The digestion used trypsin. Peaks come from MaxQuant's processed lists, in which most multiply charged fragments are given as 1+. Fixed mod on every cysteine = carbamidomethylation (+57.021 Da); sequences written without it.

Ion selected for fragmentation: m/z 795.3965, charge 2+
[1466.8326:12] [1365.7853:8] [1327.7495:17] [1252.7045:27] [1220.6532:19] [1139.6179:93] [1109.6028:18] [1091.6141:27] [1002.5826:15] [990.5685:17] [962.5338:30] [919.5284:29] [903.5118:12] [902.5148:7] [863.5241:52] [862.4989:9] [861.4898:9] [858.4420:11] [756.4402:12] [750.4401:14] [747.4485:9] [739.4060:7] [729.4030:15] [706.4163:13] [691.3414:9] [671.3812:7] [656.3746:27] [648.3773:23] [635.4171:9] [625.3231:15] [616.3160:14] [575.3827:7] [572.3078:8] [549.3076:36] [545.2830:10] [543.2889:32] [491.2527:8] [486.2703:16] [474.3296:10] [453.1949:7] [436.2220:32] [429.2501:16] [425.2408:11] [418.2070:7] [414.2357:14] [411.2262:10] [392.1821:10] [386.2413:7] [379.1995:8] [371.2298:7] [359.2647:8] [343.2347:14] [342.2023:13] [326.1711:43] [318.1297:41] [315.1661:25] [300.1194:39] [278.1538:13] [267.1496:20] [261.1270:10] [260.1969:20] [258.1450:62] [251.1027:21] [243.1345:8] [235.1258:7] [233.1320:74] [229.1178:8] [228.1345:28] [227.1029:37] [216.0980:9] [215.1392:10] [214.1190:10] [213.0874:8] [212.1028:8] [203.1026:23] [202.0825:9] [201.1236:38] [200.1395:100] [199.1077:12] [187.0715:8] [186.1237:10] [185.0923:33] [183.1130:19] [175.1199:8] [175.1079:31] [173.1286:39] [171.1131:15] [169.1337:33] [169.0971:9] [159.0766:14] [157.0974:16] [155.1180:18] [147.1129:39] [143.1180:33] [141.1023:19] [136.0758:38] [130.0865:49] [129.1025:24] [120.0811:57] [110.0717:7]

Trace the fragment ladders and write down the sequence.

Precursor (2+) at m/z 795.3965: neutral mass 1588.778 Da.

Here is the y series, read from the C-terminus and starting from water plus a proton (19.018):
y1 147.1129: +128.0951 = K
y2 278.1538: +131.0409 = M
y3 379.1995: +101.0457 = T
y4 436.2220: +57.0225 = G
y5 549.3076: +113.0856 = L/I
y6 648.3773: +99.0697 = V
y7 747.4485: +99.0712 = V
y8 861.4898: +114.0413 = N
y9 962.5338: +101.0440 = T
y10 1109.6028: +147.0690 = F
End of the y ladder to MH+: 480.18 = a gap, left open

Starting from a proton (1.007), the b series reads from the N-terminus:
b2 203.1026: +202.0953 = a gap, perhaps A + M, or T + T
b3 318.1297: +115.0271 = D

Joining the ladders at b 318.1297 and y 1109.6028: 163.06 = Y

That gives [gap 202.0953]DYFTNVVLGTMK; these steps do not settle the rest. L is written for L/I.

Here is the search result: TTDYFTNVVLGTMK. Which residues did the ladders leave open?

202.0953: TT, 202.095 by calculation
Its calculated mass is 1588.781 Da, and the precursor gives 1588.778.

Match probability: 99%
Assigned peaks: immonium F at 120.0811; y1-H2O at 129.1025; y1-NH3 at 130.0865; immonium Y at 136.0758; y1 at 147.1129; a2 at 175.1079; b2-H2O at 185.0923; b2 at 203.1026; y2-NH3 at 261.1270; y2 at 278.1538; b3-H2O at 300.1194; internal TNV at 315.1661; b3 at 318.1297; internal VLGT at 371.2298; y3 at 379.1995; internal TNVV at 414.2357; y4 at 436.2220; y5 at 549.3076; y6 at 648.3773; y7 at 747.4485; y8 at 861.4898; y8 13C at 862.4989; y9 at 962.5338; y10 at 1109.6028